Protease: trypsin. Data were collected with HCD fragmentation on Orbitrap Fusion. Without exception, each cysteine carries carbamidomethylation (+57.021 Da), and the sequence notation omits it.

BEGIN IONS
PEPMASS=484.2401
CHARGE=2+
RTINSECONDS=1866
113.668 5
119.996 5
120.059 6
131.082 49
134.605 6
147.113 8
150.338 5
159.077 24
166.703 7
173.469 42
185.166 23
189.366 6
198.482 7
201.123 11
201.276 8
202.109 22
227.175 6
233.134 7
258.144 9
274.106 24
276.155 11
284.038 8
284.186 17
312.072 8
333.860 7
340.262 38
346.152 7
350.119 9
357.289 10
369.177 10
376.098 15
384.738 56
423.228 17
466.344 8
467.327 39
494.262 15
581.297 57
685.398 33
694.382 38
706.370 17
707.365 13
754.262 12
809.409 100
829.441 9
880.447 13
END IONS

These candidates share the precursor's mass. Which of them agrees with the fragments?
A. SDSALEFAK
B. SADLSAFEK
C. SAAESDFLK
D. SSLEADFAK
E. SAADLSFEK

Chosen: B (SADLSAFEK).

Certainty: secure, 99%
Ions assigned: 147.11 -> y1+, 276.16 -> y2+, 423.23 -> y3+, 494.26 -> y4+, 581.30 -> y5+, 694.38 -> y6+, 809.41 -> y7+, 880.45 -> y8+, 159.08 -> b2+, 274.11 -> b3+, 258.14 -> y2-H2O+, 369.18 -> b4-H2O+, 131.08 -> a2+, 201.12 -> LS internal